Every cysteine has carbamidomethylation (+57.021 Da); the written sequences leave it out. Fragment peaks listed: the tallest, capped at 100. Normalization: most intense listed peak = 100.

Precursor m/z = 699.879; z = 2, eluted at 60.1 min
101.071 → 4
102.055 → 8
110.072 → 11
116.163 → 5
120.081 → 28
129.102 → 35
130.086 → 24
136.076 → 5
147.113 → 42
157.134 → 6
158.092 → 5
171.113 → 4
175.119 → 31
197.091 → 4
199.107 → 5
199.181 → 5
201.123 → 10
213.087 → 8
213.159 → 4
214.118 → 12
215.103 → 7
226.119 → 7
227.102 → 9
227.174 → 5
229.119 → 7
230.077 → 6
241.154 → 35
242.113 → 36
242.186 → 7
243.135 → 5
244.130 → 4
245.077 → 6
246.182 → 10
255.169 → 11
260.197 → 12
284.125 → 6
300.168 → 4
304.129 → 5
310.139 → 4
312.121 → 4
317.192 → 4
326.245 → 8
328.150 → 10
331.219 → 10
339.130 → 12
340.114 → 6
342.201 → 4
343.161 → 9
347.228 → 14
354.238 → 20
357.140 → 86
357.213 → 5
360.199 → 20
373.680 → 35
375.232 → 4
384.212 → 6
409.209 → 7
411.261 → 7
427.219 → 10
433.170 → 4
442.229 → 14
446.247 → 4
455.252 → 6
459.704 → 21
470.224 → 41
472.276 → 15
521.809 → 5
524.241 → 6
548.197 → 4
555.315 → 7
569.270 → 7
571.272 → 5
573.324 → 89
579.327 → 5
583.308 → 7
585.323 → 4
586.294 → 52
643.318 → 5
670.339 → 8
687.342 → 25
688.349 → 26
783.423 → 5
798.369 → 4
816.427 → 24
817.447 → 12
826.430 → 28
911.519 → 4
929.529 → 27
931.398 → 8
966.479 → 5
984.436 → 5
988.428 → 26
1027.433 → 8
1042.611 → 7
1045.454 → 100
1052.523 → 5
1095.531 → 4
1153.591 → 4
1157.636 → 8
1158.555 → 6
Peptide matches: {"[+27.9949]-NVDILKDPETVK": "strong"}
Modified residues: formylation on the N-terminus
Chemical formula: C61H103N15O22
Residues the ladder does not order: N1-V2, P8-E9
Interpreted peaks: immonium E 102.055 | y1-H2O 129.102 | y1-NH3 130.086 | y1 147.113 | a2 214.118 | b2 242.113 | y2 246.182 | int PET-H2O 310.139 | int PET 328.150 | b3-H2O 339.130 | b3-NH3 340.114 | int DIL 342.201 | y3 347.228 | b3 357.140 | int LKD 357.213 | int PETV 427.219 | a4 442.229 | b4 470.224 | y9 2+ 521.809 | y5-H2O 555.315 | y5 573.324 | y10 2+ 579.327 | b5 583.308 | y6-H2O 670.339 | y6 688.349 | b7 826.430 | y8-H2O 911.519 | y8 929.529 | y9 1042.611 | b9 1052.523 | y10 1157.636

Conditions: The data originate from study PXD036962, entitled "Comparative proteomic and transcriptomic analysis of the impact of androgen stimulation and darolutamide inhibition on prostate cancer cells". Taxon: Homo sapiens. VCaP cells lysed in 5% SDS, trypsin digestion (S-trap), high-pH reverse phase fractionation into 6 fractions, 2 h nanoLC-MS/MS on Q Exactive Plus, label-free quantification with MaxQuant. The sample: strain: VCaP; material: prostate cancer cell line. Digestion of the proteins employed trypsin. Instrument: Q Exactive Plus; fragmentation: HCD.